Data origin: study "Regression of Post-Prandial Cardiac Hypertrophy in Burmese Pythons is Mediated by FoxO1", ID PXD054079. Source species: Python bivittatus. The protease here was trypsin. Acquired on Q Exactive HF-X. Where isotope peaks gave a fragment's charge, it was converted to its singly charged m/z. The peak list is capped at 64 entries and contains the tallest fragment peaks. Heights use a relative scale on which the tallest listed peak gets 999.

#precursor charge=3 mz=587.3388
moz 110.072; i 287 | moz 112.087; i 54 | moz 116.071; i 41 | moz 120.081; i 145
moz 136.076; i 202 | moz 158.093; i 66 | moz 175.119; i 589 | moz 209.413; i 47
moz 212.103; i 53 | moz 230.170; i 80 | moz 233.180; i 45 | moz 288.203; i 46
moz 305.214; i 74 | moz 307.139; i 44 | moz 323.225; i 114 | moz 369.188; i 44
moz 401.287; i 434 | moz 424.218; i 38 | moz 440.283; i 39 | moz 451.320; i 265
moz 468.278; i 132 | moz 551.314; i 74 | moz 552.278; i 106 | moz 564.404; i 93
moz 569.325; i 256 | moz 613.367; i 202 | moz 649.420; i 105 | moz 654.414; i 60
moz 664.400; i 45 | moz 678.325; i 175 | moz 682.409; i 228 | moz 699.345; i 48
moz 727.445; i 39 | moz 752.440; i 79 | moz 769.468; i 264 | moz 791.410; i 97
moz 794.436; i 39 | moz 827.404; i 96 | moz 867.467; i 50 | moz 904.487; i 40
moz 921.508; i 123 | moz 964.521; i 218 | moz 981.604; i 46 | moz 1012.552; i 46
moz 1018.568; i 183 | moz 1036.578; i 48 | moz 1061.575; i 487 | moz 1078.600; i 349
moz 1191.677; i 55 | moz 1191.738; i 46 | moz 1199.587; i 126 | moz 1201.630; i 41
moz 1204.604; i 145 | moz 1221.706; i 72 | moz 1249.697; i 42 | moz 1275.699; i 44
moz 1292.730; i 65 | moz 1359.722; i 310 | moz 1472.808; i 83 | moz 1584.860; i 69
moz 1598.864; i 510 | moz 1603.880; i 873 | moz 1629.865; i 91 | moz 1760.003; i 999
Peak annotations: 175.119 -> y1; 288.203 -> y2; 401.287 -> y3; 613.367 -> y5; 769.468 -> y6; 1078.600 -> y9; 1191.677 -> y10; 1292.730 -> y11; 468.278 -> b1; 569.325 -> b2; 682.409 -> b3; 1359.722 -> b9; 1472.808 -> b10; 158.093 -> y1-NH3; 752.440 -> y6-NH3; 867.467 -> y7-NH3; 964.521 -> y8-NH3; 1061.575 -> y9-NH3; 1275.699 -> y11-NH3; 551.314 -> b2-H2O; 664.400 -> b3-H2O; 440.283 -> a1; 654.414 -> a3; 1760.003 -> precursor; 369.188 -> internal PDR; 678.325 -> internal PPDRPD; 112.087 -> R-NH3 immonium; 136.076 -> Y immonium; 305.214 -> intact tag
Peptide: (tmtpro)-YTLPPDRPDLIR 99%
Molecular formula: C74[13C]7H131N19[15N]2O22 | Calculated mass: 1758.9953 Da | Precursor mass error: -0.4 ppm | Share of listed intensity explained: 57% | Bond coverage: 8 of 11 | Protein match: Nebulin-related-anchoring protein (NRAP, A0A9F2R2M4) | Position in protein: 901-912 | Taxon: Python bivittatus | Precursor neutral mass: 1758.995 Da